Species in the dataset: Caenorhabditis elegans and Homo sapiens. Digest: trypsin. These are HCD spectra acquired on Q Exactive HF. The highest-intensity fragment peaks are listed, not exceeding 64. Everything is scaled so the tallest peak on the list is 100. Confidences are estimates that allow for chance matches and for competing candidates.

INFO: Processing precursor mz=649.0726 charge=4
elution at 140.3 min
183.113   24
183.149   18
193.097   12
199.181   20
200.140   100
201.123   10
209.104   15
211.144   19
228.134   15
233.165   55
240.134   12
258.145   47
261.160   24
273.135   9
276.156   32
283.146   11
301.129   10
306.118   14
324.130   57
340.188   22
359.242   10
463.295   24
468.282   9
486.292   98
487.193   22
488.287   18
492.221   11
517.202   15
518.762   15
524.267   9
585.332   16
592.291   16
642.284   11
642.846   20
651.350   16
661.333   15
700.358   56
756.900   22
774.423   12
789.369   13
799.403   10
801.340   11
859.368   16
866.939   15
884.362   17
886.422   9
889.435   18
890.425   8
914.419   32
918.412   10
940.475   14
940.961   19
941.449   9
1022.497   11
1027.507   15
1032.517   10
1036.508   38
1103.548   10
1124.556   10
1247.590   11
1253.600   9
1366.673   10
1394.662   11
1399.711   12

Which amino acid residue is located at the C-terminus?
It is lysine (K).

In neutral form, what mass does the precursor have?
Take the m/z, subtract 1.00728, multiply what remains by 4, and you get 2592.261 Da.

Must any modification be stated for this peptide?
None to report.

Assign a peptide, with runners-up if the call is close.
NIDAHYFGYLDDEDGRLIPLEK
Assignment confidence: 0.99

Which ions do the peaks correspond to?
200.14: a2
228.13: b2
258.15: y2-H2O
276.16: y2
324.13: internal DAH
340.19: internal PLE
463.30: y8 2+
468.28: y4-H2O
486.29: y4
487.19: internal DAHY
585.33: y10 2+
592.29: y20 4+
642.85: y11 2+
700.36: y12 2+
756.90: y13 2+
866.94: y15 2+
918.41: b8
940.48: y16 2+
1399.71: y12
Likely co-fragmented peptide: LLNQELEFETHHAAYFYEAIR (4+, m/z 649.32): y3 359.24, y4 488.29, y5 651.35, y8 1032.52, y9 1103.55